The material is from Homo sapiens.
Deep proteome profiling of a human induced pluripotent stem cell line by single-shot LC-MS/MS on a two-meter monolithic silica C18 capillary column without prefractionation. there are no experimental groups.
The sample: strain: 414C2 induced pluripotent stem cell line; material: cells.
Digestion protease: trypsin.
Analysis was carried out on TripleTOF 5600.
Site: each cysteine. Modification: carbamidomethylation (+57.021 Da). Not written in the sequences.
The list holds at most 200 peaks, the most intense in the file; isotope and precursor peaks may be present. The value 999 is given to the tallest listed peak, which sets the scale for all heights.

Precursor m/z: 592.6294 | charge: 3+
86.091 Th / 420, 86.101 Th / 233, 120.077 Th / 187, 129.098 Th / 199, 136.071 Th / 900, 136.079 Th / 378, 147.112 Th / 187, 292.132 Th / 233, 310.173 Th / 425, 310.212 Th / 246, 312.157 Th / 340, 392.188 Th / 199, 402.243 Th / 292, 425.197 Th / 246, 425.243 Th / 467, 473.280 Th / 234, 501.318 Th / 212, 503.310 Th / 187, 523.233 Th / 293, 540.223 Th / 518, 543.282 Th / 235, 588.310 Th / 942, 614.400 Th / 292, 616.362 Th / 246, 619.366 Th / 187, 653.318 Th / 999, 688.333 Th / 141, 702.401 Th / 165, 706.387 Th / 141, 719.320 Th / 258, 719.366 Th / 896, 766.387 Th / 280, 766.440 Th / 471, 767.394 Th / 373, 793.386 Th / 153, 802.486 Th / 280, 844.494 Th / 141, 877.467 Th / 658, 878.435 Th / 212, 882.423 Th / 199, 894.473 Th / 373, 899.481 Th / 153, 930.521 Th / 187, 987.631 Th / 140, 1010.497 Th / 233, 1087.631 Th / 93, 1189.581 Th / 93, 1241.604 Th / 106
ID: DPVLYMYQLLDDYK - 0.99
Calculated monoisotopic mass: 1774.8488 Da | Precursor mass error: +9.9 ppm | Share of listed intensity explained: 39% | Backbone bonds with an ion: 10 of 13 | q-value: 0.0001 | Measured neutral mass: 1774.866 Da
Identified fragments:
ion	m/z
Y immonium	136.079
y1	147.112
y2	310.173
internal PVL	310.212
b3	312.157
y3	425.197
b4	425.243
internal PVLY	473.280
y4	540.223
b5	588.310
y5	653.318
y6	766.387
b7	882.423
y7	894.473